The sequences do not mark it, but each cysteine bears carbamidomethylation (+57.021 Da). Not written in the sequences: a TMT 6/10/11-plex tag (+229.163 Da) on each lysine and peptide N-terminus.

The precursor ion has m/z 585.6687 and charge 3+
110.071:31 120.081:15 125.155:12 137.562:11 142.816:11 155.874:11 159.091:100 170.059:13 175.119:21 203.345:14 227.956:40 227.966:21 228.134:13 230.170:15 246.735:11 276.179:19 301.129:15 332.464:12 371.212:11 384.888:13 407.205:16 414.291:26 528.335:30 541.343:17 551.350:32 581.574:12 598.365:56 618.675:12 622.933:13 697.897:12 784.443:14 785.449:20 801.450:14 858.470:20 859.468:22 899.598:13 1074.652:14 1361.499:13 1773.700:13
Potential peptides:
#1 QLGWSGLWGGLVPR 99%
Chemical formula: C80[13C]4H128N21[15N]O19
Calculated monoisotopic mass: 1753.9831 Da
Backbone bonds with an ion: 7 of 13
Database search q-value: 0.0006
Order taken from the database: Q1-G3, W4-S5, G10-P13
Assigned peaks: y1 (175.119), y5 (541.343), y6 (598.365), y7 (784.443), b3 (528.335), b5 (801.450), b6 (858.470), internal-GGL (228.134), internal-WGG (301.129), immonium W (159.091), cleaved tag (230.170), b6 iso1 (859.468)

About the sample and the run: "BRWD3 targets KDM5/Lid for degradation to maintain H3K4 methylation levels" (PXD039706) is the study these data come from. organism=Drosophila melanogaster. Recorded for this sample: material: embryos; time: 18-24 h after egg laying; extract: anti-HA immunoprecipitation; mixed conditions: BRWD3-HA IP and Oregon-R control IP, 3 replicates each. Proteolysis: trypsin. Acquisition details: instrument Orbitrap Fusion, fragmentation HCD.